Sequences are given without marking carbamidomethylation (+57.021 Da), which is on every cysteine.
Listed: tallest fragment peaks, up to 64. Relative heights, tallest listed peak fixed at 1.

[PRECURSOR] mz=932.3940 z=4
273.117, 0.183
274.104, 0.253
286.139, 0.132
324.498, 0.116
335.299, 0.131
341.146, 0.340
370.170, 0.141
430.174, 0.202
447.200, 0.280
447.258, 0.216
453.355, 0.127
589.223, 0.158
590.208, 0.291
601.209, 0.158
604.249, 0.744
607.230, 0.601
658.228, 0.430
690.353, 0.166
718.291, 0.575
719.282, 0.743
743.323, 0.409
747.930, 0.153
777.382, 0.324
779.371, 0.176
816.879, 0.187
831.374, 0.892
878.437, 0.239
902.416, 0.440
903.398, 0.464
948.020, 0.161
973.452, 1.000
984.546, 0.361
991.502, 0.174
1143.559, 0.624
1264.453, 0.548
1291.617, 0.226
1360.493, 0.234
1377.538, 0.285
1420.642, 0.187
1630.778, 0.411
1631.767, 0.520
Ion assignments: y2-NH3 (273.117) | TDG internal (274.104) | DGI internal (286.139) | PNE internal (341.146) | y3-NH3 (370.170) | b4-NH3 (430.174) | b4 (447.200) | b5-H2O (589.223) | b5-NH3 (590.208) | PDTDGD internal (601.209) | y5 (604.249) | b5 (607.230) | y6 (718.291) | y7 (831.374) | y8 (902.416) | y9 (973.452) | y11 (1143.559) | b12 (1264.453) | b13 (1377.538) | y15 (1630.778)
Leading candidate: QFNGCPDTDGDGIVDASDACPNEFGLAALNGCPDR picked at isotope +1 90%
PTMs: only the fixed ones
Formula: C152H229N45O59S3
Theoretical neutral mass: 3724.5464 Da
Intensity explained: 59%
Bond coverage: 11 of 34
Protein: Thrombospondin type 3 repeat-containing protein (SAMN05444388_109118, A0A1M5S404)
Species: Flavobacterium johnsoniae
Observed mass: 3725.547 Da (M+1 peak)

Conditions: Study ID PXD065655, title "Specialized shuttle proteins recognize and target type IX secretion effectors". The sample under study is from Flavobacterium johnsoniae. The sample: strain: CJ1827 (streptomycin-resistant derivative of ATCC 17061); material: cell lysate; medium: Casitone Yeast Extract (CYE); extract: anti-GFP co-immunoprecipitation after DSSO cross-linking. Digestion was done with trypsin. Analysis was carried out on Q Exactive Plus. The peak lists were processed by MaxQuant, which moves fragments of known charge to their 1+ m/z.